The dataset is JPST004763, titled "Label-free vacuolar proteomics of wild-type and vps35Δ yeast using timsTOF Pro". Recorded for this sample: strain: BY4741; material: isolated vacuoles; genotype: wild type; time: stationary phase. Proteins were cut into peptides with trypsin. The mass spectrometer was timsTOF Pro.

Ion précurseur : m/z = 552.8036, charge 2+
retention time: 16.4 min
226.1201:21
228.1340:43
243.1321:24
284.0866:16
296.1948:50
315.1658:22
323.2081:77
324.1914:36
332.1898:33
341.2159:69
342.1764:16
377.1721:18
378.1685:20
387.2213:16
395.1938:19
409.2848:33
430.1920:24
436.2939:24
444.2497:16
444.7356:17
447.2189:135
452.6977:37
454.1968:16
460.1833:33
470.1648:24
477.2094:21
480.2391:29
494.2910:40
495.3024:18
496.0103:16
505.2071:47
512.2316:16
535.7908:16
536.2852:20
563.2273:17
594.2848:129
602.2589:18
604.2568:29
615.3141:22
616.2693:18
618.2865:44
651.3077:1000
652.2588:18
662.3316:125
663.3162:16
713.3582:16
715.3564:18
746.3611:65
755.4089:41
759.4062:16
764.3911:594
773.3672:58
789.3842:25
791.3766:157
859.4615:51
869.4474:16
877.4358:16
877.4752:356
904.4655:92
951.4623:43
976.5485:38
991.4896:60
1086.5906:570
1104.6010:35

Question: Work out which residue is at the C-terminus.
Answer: It is lysine (K).

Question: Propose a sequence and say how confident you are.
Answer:
  QVILGFDNAK (0.99)

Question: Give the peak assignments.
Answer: y3 (332.19) | y4 (447.22) | y5 (594.28) | y6 (651.31) | y7 (764.39) | y8 (877.48) | y9 (976.55) | b2 (228.13) | b3 (341.22) | y3-NH3 (315.17) | y4-NH3 (430.19) | y8-H2O (859.46) | b3-H2O (323.21) | b3-NH3 (324.19) | b4-H2O (436.29) | b5-NH3 (494.29) | b7-H2O (755.41) | b8-H2O (869.45) | prec (1104.60)